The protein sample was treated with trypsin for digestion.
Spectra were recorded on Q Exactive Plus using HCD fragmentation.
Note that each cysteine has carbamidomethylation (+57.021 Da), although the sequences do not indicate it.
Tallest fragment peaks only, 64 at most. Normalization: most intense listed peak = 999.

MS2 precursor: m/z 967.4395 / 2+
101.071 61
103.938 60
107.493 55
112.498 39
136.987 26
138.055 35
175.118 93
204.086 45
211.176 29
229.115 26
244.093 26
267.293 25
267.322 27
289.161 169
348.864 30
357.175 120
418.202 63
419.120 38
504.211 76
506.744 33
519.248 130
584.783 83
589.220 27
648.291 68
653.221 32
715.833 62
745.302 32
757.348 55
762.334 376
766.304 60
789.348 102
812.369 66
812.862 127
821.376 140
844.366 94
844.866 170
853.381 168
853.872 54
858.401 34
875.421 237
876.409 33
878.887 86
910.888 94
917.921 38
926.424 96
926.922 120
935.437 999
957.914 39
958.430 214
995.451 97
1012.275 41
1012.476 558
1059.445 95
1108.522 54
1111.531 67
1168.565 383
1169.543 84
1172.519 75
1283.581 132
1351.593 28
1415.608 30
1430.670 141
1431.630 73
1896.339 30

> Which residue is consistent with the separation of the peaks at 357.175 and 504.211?
Spacing 147.036 -> methionine (M) with oxidation, residue mass 147.035.

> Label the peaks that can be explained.
175.118 is y1 | 289.161 is y2 | 418.202 is y3 | 519.248 is y4 | 648.291 is y5 | 762.334 is y6 | 875.421 is y7 | 1012.476 is y8 | 506.744 is y8++ | 1111.531 is y9 | 1168.565 is y10 | 584.783 is y10++ | 1283.581 is y11 | 1430.670 is y12 | 715.833 is y12++ | 789.348 is y13++ | 853.381 is y14++ | 910.888 is y15++ | 229.115 is b2 | 357.175 is b3 | 504.211 is b4 | 766.304 is b6 | 1059.445 is b9 | 1172.519 is b10 | 1415.608 is b12 | 745.302 is y6-NH3 | 858.401 is y7-NH3 | 995.451 is y8-NH3 | 757.348 is y13-CH4SO++ | 821.376 is y14-CH4SO++ | 844.366 is y14-H2O++ | 844.866 is y14-NH3++ | 878.887 is y15-CH4SO++ | 935.437 is prec-CH4SO++ | 958.430 is prec-H2O++ | 244.093 is int(DQ) | 101.071 is imm. Q

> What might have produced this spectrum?
IDQM[Oxidation]FDGVHINETENR
Estimated probability: 0.99

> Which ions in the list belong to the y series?
y1, y2, y3, y4, y5, y6, y7, y8, y9, y10, y11, y12, y13, y14 and y15.

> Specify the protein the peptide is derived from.
Glucose-6-phosphate isomerase (AXG93_4893s1020, A0A176WKM1), residues 155 to 170; it is shared, with other genes numbering 1.

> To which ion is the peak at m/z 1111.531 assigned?
The peak at m/z 1111.531 is y9: the last 9 residues (VHINETENR), charge 1+.

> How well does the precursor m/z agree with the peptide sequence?
m/z calculated: 967.4391. Resulting error: +0.4 ppm.